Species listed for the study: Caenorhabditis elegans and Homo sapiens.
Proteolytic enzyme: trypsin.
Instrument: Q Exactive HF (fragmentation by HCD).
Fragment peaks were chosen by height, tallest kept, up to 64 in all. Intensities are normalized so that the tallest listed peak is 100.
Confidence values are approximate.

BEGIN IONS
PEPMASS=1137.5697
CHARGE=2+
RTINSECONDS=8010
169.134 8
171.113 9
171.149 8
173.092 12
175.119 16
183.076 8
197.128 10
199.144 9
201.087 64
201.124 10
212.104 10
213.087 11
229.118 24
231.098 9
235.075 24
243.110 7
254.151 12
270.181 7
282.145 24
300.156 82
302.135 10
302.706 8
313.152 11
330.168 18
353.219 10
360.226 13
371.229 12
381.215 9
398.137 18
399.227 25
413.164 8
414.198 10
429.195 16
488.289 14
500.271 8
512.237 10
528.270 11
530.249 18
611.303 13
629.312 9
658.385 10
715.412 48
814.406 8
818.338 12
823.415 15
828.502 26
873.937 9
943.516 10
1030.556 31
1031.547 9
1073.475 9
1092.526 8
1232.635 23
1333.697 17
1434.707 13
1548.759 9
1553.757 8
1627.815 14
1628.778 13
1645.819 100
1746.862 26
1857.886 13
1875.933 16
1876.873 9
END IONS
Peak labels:
360.23 y3
488.29 y4
658.39 y6
715.41 y7
828.50 y8
943.52 y9
1030.56 y10
1232.64 y11
1333.70 y12
1434.71 y13
1548.76 y14
1645.82 y15
823.42 y15^2
1746.86 y16
873.94 y16^2
1875.93 y17
201.09 b2
300.16 b3
399.23 b4
528.27 b5
629.31 b6
1627.82 y15-H2O
1628.78 y15-NH3
814.41 y15-H2O^2
1857.89 y17-H2O
183.08 b2-H2O
282.15 b3-H2O
381.22 b4-H2O
611.30 b6-H2O
173.09 a2
371.23 a4
500.27 a5
171.11 AV internal
171.15 VV-CO internal
199.14 VV internal
201.12 VE-CO internal
212.10 PN internal
213.09 ET-H2O internal
229.12 VE internal
231.10 ET internal
243.11 QN internal
270.18 AVV internal
313.15 TPN internal
330.17 VET internal
414.20 TPNT internal
Plausible peptides:
1) EAVVETPNTTW(ox)SDIGGLQNVK 0.90
Theoretical neutral mass: 2273.1176 Da
Precursor error: +3.2 ppm
Explained intensity: 79%
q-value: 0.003
Precursor neutral mass: 2273.125 Da
Stretches of unproven order: E1-A2, G16-L17, N19-K21